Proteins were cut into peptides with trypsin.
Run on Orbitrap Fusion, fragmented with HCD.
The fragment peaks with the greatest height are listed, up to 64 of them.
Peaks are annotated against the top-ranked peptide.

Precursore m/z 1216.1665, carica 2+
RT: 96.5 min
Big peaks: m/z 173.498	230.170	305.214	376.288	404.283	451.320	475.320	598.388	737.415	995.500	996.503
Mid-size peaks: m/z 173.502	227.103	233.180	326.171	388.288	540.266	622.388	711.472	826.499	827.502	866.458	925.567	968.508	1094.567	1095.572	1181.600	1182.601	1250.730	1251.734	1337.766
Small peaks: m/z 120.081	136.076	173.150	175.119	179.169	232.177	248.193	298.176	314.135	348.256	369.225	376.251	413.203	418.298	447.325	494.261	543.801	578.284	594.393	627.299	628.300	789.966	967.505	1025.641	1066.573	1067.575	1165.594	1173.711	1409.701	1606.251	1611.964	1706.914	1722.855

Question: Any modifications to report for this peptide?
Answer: Yes. On the peptide: a TMTpro tag on the N-terminus and a TMTpro tag on K16.

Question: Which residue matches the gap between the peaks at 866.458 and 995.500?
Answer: Peak-to-peak difference 129.042; matches glutamate (E), residue mass 129.043.

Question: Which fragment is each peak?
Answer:
- b1, 404.283
- y1, 451.320
- b2, 475.320
- whole tag, 305.214
- y2, 598.388
- a1, 376.288
- b6 iso1, 996.503
- b4, 737.415
- b6, 995.500
- y3, 711.472
- b5, 866.458
- b7 iso1, 1095.572
- b7, 1094.567
- y4, 826.499
- b3, 622.388
- int. PE, 227.103
- int. PEV, 326.171
- int. PEVVD, 540.266
- b8, 1181.600
- y5, 925.567
- y9, 1337.766
- y8, 1250.730
- int. SPE, 314.135
- a3, 594.393
- a2, 447.325
- a6, 967.505
- Imm-F, 120.081
- int. EVSP, 413.203
- a7, 1066.573

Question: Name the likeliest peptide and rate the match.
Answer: (tmtpro)-VAFDEEVSPEVVDIFK(tmtpro) (confidence 0.99)

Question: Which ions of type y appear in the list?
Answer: y1, y2, y3, y4, y5, y8 and y9.